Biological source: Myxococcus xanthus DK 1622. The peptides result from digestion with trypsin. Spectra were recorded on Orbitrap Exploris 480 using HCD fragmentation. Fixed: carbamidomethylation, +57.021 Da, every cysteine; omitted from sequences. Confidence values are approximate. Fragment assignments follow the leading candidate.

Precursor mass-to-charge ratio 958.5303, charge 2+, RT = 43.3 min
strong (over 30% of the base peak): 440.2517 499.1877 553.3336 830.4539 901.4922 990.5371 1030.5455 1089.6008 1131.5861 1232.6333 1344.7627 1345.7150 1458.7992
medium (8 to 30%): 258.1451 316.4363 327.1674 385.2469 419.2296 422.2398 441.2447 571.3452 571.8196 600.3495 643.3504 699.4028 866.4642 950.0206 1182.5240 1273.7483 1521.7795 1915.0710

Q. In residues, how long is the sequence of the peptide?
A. The peptide has 18 residues.

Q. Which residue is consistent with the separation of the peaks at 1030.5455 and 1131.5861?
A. Peak-to-peak difference 101.0406; matches threonine (T), residue mass 101.0477.

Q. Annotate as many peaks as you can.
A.
600.3495 → y(5)
830.4539 → y(7) +MV
901.4922 → y(8) +A
1030.5455 → y(9) +E
1131.5861 → y(10) +T
1232.6333 → y(11) +T
1345.7150 → y(12) +L
1458.7992 → y(13) +L
258.1451 → b(3) +SVA
571.3452 → b(6) +SLL
327.1674 → b(4)-18
440.2517 → b(5)-18
553.3336 → b(6)-18
950.0206 → parent-17^2+
385.2469 → int. ASLL

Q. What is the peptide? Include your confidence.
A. SVASLLLTTEAMVAERPK
Estimated confidence: almost certain, 99%
Other candidates: -